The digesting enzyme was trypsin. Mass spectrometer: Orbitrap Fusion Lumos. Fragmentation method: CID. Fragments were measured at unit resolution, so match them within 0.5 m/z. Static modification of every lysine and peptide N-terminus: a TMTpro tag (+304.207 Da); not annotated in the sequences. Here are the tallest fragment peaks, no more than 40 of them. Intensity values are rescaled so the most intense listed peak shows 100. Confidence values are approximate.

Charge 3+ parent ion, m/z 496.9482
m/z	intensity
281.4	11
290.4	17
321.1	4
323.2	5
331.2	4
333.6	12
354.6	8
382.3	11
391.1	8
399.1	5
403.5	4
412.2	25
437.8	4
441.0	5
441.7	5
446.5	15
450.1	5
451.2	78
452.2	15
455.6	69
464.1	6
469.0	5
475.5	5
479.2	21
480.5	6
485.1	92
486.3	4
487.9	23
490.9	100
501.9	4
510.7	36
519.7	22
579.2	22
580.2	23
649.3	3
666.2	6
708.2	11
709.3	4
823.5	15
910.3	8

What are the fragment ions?
451.2 = y(1) +K; 579.2 = y(2) +Q; 666.2 = y(3) +S; 333.6 = y(3)++; 391.1 = y(4)++ +D; 580.2 = b(2) +FQ; 708.2 = b(3) +Q; 412.2 = b(4)++ +D; 910.3 = b(5) +S; 649.3 = y(3)-NH3; 382.3 = y(4)-H2O++; 510.7 = b(6)-H2O++; 455.6 = b(5)++ or y(5)++; 519.7 = b(6)++ or y(6)++; 490.9 = p-H2O+++; 709.3 = b(3) isotope

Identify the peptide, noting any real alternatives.
1. FQQDSQK: 0.99